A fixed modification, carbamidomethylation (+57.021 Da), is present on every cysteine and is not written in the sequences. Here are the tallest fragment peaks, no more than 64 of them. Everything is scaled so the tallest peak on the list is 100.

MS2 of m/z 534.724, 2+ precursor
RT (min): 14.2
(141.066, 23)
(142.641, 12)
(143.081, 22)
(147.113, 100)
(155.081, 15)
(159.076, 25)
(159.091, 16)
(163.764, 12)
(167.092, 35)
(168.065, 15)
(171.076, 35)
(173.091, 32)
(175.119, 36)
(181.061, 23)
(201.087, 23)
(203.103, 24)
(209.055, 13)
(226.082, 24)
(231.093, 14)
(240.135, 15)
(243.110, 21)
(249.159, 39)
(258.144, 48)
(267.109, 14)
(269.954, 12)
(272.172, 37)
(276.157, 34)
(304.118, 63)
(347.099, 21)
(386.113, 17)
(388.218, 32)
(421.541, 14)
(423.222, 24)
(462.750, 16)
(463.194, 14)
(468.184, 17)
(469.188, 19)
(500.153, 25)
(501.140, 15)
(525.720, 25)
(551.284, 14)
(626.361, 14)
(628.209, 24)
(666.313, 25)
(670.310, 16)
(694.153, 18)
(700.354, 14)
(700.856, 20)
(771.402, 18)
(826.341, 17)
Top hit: QNCDQFEK
Probability: 99%
Mods: only the fixed ones
Calculated monoisotopic mass: 1067.4342 Da
Intensity explained: 32%
Bonds covered: 6 of 7
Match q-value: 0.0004
Fragment matches:
y(1): 147.113
b(2)-NH3: 226.082
b(2): 243.110
y(2)-H2O: 258.144
y(2): 276.157
b(3)-NH3: 386.113
y(3): 423.222
b(4)-H2O: 500.153
b(4)-NH3: 501.140
prec-H2O²⁺: 525.720
y(4): 551.284
y(5): 666.313
y(6): 826.341

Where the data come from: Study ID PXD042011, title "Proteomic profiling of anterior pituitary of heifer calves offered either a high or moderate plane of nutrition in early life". Organism: Bos taurus. Sample details: material: anterior pituitary; time: 21 weeks of age. Peptides were generated by digestion with trypsin. Instrument: Q Exactive HF (fragmentation by HCD).